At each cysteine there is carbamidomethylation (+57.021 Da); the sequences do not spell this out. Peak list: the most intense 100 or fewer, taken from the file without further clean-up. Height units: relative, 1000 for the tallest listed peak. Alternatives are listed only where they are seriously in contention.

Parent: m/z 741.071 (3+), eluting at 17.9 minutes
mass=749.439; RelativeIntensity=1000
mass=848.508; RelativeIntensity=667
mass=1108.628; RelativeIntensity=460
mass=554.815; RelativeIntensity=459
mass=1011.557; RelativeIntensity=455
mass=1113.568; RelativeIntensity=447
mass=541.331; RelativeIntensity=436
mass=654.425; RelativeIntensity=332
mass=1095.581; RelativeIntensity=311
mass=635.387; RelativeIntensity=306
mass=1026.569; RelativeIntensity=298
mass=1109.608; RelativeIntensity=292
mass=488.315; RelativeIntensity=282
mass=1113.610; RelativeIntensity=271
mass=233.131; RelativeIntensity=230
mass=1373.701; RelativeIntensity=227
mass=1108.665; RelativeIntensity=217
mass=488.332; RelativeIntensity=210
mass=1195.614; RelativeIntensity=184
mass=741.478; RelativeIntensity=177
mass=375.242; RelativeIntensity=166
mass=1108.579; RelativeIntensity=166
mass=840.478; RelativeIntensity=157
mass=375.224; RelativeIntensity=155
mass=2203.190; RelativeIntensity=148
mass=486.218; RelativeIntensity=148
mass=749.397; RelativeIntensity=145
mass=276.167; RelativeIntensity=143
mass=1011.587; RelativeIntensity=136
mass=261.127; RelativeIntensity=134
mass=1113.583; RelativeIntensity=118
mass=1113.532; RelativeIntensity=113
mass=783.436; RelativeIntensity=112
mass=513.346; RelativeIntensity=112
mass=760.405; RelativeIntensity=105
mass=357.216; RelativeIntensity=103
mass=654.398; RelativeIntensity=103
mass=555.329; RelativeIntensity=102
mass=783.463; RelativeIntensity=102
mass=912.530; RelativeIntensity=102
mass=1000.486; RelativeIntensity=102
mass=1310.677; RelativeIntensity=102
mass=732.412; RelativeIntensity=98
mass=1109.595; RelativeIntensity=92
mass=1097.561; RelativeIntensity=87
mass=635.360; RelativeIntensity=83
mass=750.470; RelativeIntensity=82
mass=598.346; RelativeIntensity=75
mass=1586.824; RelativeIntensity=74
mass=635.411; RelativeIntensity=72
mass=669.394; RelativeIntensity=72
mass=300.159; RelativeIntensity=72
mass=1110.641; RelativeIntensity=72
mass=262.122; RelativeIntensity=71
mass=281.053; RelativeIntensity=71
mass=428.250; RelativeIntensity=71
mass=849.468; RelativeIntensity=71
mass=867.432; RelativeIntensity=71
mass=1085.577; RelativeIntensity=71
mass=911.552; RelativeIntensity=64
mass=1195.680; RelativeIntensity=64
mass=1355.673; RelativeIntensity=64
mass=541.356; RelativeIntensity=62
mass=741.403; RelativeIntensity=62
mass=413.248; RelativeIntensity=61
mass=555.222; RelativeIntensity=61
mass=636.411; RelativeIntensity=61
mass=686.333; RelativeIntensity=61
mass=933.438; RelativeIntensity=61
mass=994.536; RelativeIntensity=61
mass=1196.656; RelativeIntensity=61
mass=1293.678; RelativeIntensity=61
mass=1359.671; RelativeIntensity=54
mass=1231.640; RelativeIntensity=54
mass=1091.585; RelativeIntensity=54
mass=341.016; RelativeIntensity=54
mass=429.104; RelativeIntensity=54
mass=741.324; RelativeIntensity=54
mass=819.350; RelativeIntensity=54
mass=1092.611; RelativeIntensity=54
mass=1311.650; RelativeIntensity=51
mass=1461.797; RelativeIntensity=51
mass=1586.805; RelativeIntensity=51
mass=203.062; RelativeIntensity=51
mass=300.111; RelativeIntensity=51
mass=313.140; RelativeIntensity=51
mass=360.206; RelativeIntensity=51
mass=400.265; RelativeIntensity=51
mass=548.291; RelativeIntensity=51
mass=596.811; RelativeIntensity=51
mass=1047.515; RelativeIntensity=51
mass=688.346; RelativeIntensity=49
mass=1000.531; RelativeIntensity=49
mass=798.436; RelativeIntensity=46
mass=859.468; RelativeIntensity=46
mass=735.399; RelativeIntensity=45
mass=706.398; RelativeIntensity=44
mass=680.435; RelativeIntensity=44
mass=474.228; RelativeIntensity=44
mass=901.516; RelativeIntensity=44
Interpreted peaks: y_2 (276.167) | y_3 (375.242) | y_4 (488.315) | y_5 (635.387) | y_6 (749.439) | y_6++ (375.224) | y_7 (848.508) | y_8 (1011.557) | y_9 (1108.628) | y_9++ (554.815) | y_11 (1310.677) | b_4 (428.250) | b_5 (541.331) | b_6 (654.425) | b_7 (783.463) | b_8 (840.478) | b_10 (1026.569) | b_11 (1113.583) | b_13 (1373.701) | b_15 (1586.805) | b_16++ (867.432) | y_6-NH3 (732.412) | y_8-NH3 (994.536) | y_9-NH3 (1091.585) | b_11-H2O (1095.581) | b_11-H2O++ (548.291) | b_12-H2O++ (596.811) | b_13-H2O (1355.673) | p-NH3+++ (735.399)
Ranking:
1) KDALIIEGADSPYVNFLVTR	99%
Formula: C101H161N25O31
Theoretical neutral mass: 2220.1790 Da
Bond coverage: 15 of 19
Measured neutral mass: 2220.191 Da
Residues whose order the peaks leave open: K1-L4, T19-R20

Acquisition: Biological source: Pseudomonas syringae. The protein sample was treated with trypsin for digestion. Instrument of acquisition: TripleTOF 5600.